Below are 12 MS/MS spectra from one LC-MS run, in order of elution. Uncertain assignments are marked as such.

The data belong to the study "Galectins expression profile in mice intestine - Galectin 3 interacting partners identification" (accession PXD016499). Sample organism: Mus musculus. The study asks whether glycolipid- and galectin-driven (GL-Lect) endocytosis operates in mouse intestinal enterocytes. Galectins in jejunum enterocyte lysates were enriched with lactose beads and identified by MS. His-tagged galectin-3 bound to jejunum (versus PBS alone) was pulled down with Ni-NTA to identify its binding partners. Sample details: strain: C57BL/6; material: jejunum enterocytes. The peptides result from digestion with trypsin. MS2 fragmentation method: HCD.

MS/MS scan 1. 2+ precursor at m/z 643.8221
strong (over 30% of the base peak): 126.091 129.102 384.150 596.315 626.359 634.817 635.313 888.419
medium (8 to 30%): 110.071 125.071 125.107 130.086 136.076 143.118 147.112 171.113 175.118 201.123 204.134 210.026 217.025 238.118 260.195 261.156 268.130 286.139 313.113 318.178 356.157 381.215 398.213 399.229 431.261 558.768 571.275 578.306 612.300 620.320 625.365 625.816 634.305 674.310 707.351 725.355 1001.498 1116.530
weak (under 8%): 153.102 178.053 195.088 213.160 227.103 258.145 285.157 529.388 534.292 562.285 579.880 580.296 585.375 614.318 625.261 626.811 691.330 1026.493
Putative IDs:
1. [+42.0106]-KDLYEPTHGGK, very likely
PTMs: acetylation on the N-terminus
Backbone bonds with an ion: 9 of 10
Precursor neutral mass: 1285.630 Da
Marked peaks:
m/z 635.313: precursor-NH3²⁺
m/z 634.817: precursor-H2O²⁺
m/z 596.315: y6
m/z 888.419: y8
m/z 129.102: y1-H2O
m/z 286.139: b2
m/z 261.156: y3
m/z 110.071: H immonium
m/z 1116.530: y10
m/z 1001.498: y9
m/z 147.112: y1
m/z 725.355: y7
m/z 171.113: b1
m/z 398.213: y4
m/z 204.134: y2
m/z 558.768: y10²⁺
m/z 130.086: y1-NH3
m/z 143.118: a1
m/z 268.130: b2-H2O
m/z 136.076: Y immonium
m/z 578.306: y6-H2O
m/z 674.310: b5-NH3
m/z 707.351: y7-H2O
m/z 381.215: b3-H2O
m/z 562.285: b4
m/z 691.330: b5
m/z 227.103: internal-EP
m/z 1026.493: b8
m/z 534.292: a4
m/z 258.145: a2
m/z 195.088: internal-HG

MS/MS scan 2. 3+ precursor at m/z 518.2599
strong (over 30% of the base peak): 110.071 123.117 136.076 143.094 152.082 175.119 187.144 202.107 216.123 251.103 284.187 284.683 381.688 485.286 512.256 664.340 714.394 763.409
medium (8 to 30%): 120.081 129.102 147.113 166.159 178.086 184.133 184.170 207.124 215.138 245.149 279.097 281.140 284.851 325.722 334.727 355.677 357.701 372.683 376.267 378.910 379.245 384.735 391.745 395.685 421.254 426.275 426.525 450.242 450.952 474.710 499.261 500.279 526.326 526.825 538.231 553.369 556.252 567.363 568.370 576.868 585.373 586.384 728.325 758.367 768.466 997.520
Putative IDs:
1. [+42.0106]-HFTQPHVQDFVR, long shot
Precursor neutral mass: 1551.758 Da
Marked peaks:
m/z 152.082: a1
m/z 110.071: H immonium
m/z 664.340: y5
m/z 175.119: y1
m/z 763.409: y6
m/z 512.256: precursor-H2O³⁺
m/z 997.520: y8
m/z 499.261: y8²⁺
m/z 120.081: F immonium
m/z 395.685: b6²⁺
m/z 421.254: y3
m/z 556.252: b4

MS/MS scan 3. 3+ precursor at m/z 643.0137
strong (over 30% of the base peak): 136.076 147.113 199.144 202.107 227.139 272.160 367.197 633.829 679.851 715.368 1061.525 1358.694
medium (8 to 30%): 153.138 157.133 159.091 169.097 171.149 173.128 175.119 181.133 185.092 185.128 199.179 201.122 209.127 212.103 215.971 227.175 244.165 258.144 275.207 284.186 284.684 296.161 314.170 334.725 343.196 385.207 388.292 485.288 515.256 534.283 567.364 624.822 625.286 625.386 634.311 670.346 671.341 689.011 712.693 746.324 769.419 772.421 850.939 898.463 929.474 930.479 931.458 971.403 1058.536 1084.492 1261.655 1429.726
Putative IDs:
1. [+42.0106]-LASALAPSIYEHEDIKK, likely
Precursor neutral mass: 1926.019 Da
Marked peaks:
m/z 679.851: y11²⁺
m/z 1358.694: y11
m/z 199.144: a2
m/z 227.139: b2
m/z 715.368: y12²⁺
m/z 272.160: internal-SAL
m/z 147.113: y1
m/z 1061.525: y8
m/z 136.076: Y immonium
m/z 367.197: b4-H2O
m/z 296.161: b3-H2O
m/z 671.341: y11-NH3²⁺
m/z 898.463: y7
m/z 314.170: b3
m/z 343.196: internal-ASAL
m/z 385.207: b4
m/z 173.128: internal-SI-CO
m/z 769.419: y6
m/z 169.097: internal-AP
m/z 185.128: internal-AL
m/z 850.939: y15²⁺
m/z 201.122: internal-SI
m/z 209.127: b2-H2O
m/z 388.292: y3
m/z 157.133: internal-AL-CO
m/z 185.092: internal-PS
m/z 1429.726: y12
m/z 275.207: y2

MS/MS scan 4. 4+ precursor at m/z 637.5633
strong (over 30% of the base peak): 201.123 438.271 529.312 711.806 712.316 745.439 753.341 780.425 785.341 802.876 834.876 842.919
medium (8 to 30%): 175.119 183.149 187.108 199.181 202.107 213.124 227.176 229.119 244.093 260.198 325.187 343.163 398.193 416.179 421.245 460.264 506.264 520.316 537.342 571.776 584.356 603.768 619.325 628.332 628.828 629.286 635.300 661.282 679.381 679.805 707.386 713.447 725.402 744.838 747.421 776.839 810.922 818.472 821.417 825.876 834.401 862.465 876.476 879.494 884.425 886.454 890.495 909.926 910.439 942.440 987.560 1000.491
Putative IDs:
1. [+57.0215]-GPLLVQDVVFTDEM[+15.9949]AHFDRER, likely
Precursor neutral mass: 2546.224 Da
Marked peaks:
m/z 785.341: y12²⁺
m/z 753.341: y12-CH4SO²⁺
m/z 834.876: y13²⁺
m/z 780.425: b7
m/z 802.876: y13-CH4SO²⁺
m/z 711.806: y11²⁺
m/z 438.271: b4
m/z 679.805: y11-CH4SO²⁺
m/z 175.119: y1
m/z 325.187: b3
m/z 629.286: y10-CH4SO²⁺
m/z 537.342: b5
m/z 661.282: y10²⁺
m/z 879.494: b8
m/z 603.768: y9²⁺
m/z 343.163: internal-VQD
m/z 776.839: y12-NH3²⁺
m/z 862.465: b8-NH3
m/z 825.876: y13-H2O²⁺
m/z 460.264: y3

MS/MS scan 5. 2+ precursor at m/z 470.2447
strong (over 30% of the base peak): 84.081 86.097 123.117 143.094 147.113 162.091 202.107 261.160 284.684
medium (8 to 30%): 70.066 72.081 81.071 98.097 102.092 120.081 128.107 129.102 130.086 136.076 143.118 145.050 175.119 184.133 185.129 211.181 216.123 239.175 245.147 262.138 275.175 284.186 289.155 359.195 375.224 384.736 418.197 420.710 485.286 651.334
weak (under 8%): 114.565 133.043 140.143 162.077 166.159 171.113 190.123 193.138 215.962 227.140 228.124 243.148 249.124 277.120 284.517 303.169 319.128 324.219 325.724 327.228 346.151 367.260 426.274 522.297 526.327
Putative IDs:
1. [+26.0157]-VYEFLDK, very likely
PTMs: an acetaldehyde adduct on the N-terminus
Backbone bonds with an ion: 5 of 6
Precursor neutral mass: 938.475 Da
Marked peaks:
m/z 86.097: L/I immonium
m/z 261.160: a2
m/z 147.113: y1
m/z 84.081: K-NH3 immonium
m/z 262.138: y2
m/z 129.102: y1-H2O
m/z 130.086: y1-NH3
m/z 98.097: a1
m/z 289.155: b2
m/z 72.081: V immonium
m/z 418.197: b3
m/z 136.076: Y immonium
m/z 651.334: y5
m/z 120.081: F immonium
m/z 375.224: y3
m/z 522.297: y4

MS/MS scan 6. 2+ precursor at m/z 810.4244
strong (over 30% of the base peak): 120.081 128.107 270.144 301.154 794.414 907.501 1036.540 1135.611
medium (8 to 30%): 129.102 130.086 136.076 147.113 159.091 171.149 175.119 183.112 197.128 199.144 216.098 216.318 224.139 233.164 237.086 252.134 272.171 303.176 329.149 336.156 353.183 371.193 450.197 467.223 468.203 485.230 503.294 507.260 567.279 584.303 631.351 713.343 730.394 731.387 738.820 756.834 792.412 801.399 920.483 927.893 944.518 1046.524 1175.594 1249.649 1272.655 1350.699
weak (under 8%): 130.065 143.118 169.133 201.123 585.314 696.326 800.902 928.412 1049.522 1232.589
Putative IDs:
1. [+42.0106]-LNTNVELYQSLQR, likely
Precursor neutral mass: 1618.834 Da
Marked peaks:
m/z 1036.540: y8
m/z 794.414: y6
m/z 907.501: y7
m/z 1135.611: y9
m/z 128.107: a1
m/z 270.144: b2
m/z 136.076: Y immonium
m/z 1350.699: y11
m/z 175.119: y1
m/z 631.351: y5
m/z 503.294: y4
m/z 1249.649: y10
m/z 252.134: b2-H2O
m/z 584.303: b5
m/z 485.230: b4
m/z 216.098: internal-NT
m/z 467.223: b4-H2O
m/z 468.203: b4-NH3
m/z 713.343: b6
m/z 183.112: internal-SL-H2O
m/z 353.183: b3-H2O
m/z 371.193: b3
m/z 303.176: y2
m/z 567.279: b5-NH3
m/z 696.326: b6-NH3
m/z 201.123: internal-SL

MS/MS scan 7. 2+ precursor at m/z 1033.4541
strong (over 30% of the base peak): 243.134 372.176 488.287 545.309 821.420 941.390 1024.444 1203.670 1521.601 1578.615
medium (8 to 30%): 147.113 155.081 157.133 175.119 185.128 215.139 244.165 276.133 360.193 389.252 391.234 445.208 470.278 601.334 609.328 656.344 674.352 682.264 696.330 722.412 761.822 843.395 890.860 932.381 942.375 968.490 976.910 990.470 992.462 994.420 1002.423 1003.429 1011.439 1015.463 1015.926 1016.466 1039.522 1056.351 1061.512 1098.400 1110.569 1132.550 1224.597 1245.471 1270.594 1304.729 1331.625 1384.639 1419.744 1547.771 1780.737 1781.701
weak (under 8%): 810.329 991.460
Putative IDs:
1. LATGSDDNC[+57.0215]AAFFEGPPFK plus a sodium ion in place of a proton (+21.982 Da), site not determined, very likely
Precursor neutral mass: 2064.894 Da
Marked peaks:
m/z 545.309: y5
m/z 488.287: y4
m/z 941.390: y17²⁺
m/z 1024.444: precursor-H2O²⁺
m/z 1521.601: b14
m/z 1578.615: b15
m/z 821.420: y7
m/z 968.490: y8
m/z 674.352: y6
m/z 1039.522: y9
m/z 185.128: b2
m/z 976.910: y18²⁺
m/z 682.264: b7
m/z 890.860: y16²⁺
m/z 391.234: y3
m/z 1384.639: y12
m/z 1110.569: y10
m/z 656.344: y6-H2O
m/z 147.113: y1
m/z 1270.594: y11
m/z 932.381: y17-H2O²⁺
m/z 157.133: a2
m/z 1245.471: b12
m/z 1780.737: y16
m/z 470.278: y4-H2O
m/z 155.081: internal-GP
m/z 810.329: y14-NH3²⁺

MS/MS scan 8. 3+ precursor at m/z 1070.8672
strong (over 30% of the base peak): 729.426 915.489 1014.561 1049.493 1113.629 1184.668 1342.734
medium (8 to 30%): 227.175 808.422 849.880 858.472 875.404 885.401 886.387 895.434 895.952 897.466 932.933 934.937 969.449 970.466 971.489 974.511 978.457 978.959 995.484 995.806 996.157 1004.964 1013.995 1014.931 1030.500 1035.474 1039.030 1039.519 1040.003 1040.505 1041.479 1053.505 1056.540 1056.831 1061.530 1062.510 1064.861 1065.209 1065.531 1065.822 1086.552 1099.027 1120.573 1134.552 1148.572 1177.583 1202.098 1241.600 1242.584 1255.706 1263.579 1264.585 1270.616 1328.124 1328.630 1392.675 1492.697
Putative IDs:
1. ILTVEDHYYEGGIGEAVSAAVVGEPGVTVTR plus a sodium ion in place of a proton (+21.982 Da), site not determined, very likely
Precursor neutral mass: 3209.580 Da
Marked peaks:
m/z 915.489: y9
m/z 1014.561: y10
m/z 729.426: y7
m/z 1049.493: b20²⁺
m/z 1113.629: y11
m/z 1184.668: y12
m/z 1342.734: y14
m/z 1099.027: b21²⁺
m/z 1065.209: precursor-NH3³⁺
m/z 885.401: b16²⁺
m/z 1492.697: y29²⁺
m/z 934.937: b17²⁺
m/z 1270.616: y25²⁺
m/z 1148.572: b22²⁺
m/z 1392.675: y27²⁺
m/z 1120.573: y23²⁺
m/z 1328.630: y26²⁺ 13C
m/z 995.484: y29³⁺
m/z 858.472: y8
m/z 1241.600: b24²⁺
m/z 971.489: b8
m/z 1255.706: y13
m/z 1202.098: y24²⁺
m/z 978.959: b18²⁺ 13C
m/z 1040.505: b20-H2O²⁺
m/z 974.511: y21²⁺
m/z 808.422: b7
m/z 1064.861: precursor-H2O³⁺
m/z 1004.964: b19-H2O²⁺
m/z 1134.552: b9
m/z 1039.030: y22²⁺
m/z 969.449: b18-H2O²⁺
m/z 978.457: b18²⁺
m/z 897.466: y9-H2O
m/z 1264.585: b10 13C
m/z 1263.579: b10
m/z 1328.124: y26²⁺
m/z 849.880: b15²⁺
m/z 227.175: b2

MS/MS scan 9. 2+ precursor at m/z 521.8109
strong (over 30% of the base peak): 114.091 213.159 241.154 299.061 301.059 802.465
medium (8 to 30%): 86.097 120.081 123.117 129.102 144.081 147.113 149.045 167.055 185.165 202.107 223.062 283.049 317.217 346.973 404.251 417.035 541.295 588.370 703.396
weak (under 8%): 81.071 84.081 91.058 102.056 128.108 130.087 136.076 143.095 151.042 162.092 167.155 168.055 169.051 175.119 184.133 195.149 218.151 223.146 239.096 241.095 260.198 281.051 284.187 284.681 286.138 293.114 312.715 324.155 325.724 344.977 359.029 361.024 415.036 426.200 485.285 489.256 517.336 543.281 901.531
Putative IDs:
1. [+42.0106]-VVVDALSGLK, likely
Precursor neutral mass: 1041.607 Da
Marked peaks:
m/z 213.159: a2
m/z 114.091: a1
m/z 802.465: y8
m/z 241.154: b2
m/z 86.097: L/I immonium
m/z 703.396: y7
m/z 588.370: y6
m/z 404.251: y4
m/z 147.113: y1
m/z 317.217: y3
m/z 129.102: y1-H2O
m/z 84.081: K-NH3 immonium
m/z 901.531: y9
m/z 286.138: internal-VDA
m/z 517.336: y5
m/z 130.087: y1-NH3
m/z 223.146: b2-H2O
m/z 260.198: y2

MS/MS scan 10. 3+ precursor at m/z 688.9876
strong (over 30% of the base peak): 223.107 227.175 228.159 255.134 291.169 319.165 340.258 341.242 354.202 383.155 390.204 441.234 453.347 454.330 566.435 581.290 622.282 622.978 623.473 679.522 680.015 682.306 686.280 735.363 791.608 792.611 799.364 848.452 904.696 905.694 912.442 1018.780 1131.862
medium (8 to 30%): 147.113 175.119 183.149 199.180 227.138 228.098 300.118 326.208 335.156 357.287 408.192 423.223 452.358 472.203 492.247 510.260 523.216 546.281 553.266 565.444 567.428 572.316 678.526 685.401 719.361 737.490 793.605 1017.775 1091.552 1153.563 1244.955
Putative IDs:
1. [+42.0106]-LYAYEPSDTALLYDNM[+15.9949]K, very likely
PTMs: acetylation on the N-terminus and oxidation on M16
Backbone bonds with an ion: 11 of 16
Precursor neutral mass: 2063.941 Da
Marked peaks:
m/z 686.280: y5
m/z 799.364: y6
m/z 390.204: b3
m/z 682.306: b5
m/z 622.282: y5-CH4SO
m/z 291.169: a2
m/z 319.165: b2
m/z 735.363: y6-CH4SO
m/z 912.442: y7
m/z 848.452: y7-CH4SO
m/z 492.247: y8²⁺
m/z 300.118: internal-PSD
m/z 523.216: y4
m/z 553.266: b4
m/z 147.113: y1
m/z 408.192: y3
m/z 472.203: internal-PSDTA

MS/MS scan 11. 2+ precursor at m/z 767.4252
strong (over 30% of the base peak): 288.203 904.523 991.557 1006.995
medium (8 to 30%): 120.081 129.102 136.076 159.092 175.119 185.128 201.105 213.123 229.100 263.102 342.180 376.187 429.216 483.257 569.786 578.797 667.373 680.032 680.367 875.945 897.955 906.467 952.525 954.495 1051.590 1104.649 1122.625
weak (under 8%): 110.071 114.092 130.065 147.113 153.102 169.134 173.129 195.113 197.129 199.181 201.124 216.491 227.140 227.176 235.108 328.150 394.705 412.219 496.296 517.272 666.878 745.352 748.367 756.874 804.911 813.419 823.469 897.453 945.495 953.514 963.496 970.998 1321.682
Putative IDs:
1. [+42.0106]-VAAQAVEDVLHIAR, very likely
PTMs: acetylation on the N-terminus
Backbone bonds with an ion: 6 of 13
Precursor neutral mass: 1532.836 Da
Marked peaks:
m/z 175.119: y1
m/z 680.367: b13²⁺
m/z 1122.625: y10
m/z 952.525: y8
m/z 1051.590: y9
m/z 483.257: b5
m/z 213.123: b2
m/z 185.128: a2
m/z 110.071: H immonium
m/z 412.219: b4
m/z 195.113: b2-H2O
m/z 114.092: a1
m/z 496.296: y4

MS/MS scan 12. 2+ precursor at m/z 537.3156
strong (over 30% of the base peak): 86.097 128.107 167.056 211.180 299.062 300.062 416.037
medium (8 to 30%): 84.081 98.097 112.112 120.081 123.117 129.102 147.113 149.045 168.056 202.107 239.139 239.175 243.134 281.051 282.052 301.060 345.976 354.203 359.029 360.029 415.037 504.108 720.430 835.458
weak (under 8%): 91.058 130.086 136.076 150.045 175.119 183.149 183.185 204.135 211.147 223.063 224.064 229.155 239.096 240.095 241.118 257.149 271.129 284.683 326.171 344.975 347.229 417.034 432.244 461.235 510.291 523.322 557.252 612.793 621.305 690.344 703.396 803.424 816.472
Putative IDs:
1. [+26.0157]-LVDPLYSIK, likely
Precursor neutral mass: 1072.617 Da
Marked peaks:
m/z 211.180: a2
m/z 86.097: L/I immonium
m/z 720.430: y6
m/z 835.458: y7
m/z 239.175: b2
m/z 354.203: b3
m/z 112.112: a1
m/z 147.113: y1
m/z 84.081: K-NH3 immonium
m/z 129.102: y1-H2O
m/z 347.229: y3
m/z 703.396: y6-NH3
m/z 510.291: y4
m/z 130.086: y1-NH3
m/z 326.171: internal-DPL
m/z 136.076: Y immonium